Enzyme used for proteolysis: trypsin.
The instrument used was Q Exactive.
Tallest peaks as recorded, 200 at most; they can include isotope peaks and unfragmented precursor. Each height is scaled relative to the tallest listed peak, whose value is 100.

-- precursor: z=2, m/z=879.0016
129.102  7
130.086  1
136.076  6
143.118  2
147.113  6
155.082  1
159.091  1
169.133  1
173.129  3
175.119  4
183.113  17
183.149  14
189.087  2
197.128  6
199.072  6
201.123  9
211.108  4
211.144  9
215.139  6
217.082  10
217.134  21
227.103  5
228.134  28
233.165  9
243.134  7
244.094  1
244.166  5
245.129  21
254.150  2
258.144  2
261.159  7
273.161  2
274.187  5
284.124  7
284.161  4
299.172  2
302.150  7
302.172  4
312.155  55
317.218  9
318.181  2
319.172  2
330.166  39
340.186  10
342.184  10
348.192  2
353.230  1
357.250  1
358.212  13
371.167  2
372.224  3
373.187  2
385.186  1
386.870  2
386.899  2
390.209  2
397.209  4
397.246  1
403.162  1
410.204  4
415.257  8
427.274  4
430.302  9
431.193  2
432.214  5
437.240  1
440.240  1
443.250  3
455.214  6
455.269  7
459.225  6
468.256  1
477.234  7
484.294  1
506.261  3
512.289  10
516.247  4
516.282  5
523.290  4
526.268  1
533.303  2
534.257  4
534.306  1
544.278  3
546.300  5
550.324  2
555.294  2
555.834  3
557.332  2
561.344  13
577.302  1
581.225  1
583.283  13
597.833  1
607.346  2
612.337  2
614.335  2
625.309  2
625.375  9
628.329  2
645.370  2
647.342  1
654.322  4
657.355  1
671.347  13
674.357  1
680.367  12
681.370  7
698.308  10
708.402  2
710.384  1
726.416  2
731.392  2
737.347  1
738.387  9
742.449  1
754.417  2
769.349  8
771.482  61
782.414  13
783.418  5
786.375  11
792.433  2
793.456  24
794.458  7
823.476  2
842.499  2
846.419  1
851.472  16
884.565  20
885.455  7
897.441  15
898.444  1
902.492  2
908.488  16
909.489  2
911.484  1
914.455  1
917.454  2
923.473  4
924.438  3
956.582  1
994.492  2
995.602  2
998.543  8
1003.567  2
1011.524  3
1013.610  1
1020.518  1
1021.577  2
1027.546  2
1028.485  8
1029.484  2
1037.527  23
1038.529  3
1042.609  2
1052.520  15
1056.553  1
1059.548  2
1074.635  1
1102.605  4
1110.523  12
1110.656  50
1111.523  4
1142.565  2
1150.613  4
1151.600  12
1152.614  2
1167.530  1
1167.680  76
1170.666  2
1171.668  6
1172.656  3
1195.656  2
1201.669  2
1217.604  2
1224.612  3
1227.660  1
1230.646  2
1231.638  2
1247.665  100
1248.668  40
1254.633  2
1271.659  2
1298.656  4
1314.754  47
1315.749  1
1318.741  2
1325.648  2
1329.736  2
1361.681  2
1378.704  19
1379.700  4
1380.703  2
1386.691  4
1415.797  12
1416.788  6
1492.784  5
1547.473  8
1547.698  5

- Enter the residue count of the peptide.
  Length: 16 residues.

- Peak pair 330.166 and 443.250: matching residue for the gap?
  The two peaks differ by 113.084; this matches leucine or isoleucine (L/I), residue mass 113.084.

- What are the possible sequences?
  1) ISEIFGPELPIMIGIK	99%

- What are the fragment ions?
  1167.680 y11, 771.482 y7, 312.155 b3-H2O, 1110.656 y10, 1314.754 y12, 330.166 b3, 884.565 y8, 183.113 b2-H2O, 561.344 y5, 342.184 internal-PIM, 512.289 internal-PIMIG, 340.186 internal-PEL, 625.375 internal-PIMIGI, 201.123 b2, 317.218 y3, 430.302 y4, 415.257 a4, 129.102 y1-H2O, 455.269 internal-LPIM, 302.150 internal-FGP, 477.234 internal-SEIF, 284.124 internal-GPE, 147.113 y1, 397.209 internal-GPEL, 302.172 a3, 173.129 a2, 443.250 b4, 555.834 y10 2+, 431.193 internal-FGPE, 550.324 internal-PELPI, 318.181 internal-IFG, 995.602 y9-H2O, 1315.749 y12 M+1, 130.086 y1-NH3, 1013.610 y9, 437.240 internal-PELP, 647.342 b6
Further peaks fit a co-eluting peptide: DPVRDDAKPFLMPIEDIFTISGR [z=3] - 175.119 y1, 319.172 y3, 468.256 b4, 533.303 y5, 583.283 b5, 698.308 b6, 769.349 b7, 793.456 y7, 897.441 b8, 908.488 y8, 994.492 b9, 1037.527 y9, 1150.613 y10, 1247.665 y11, 1378.704 y12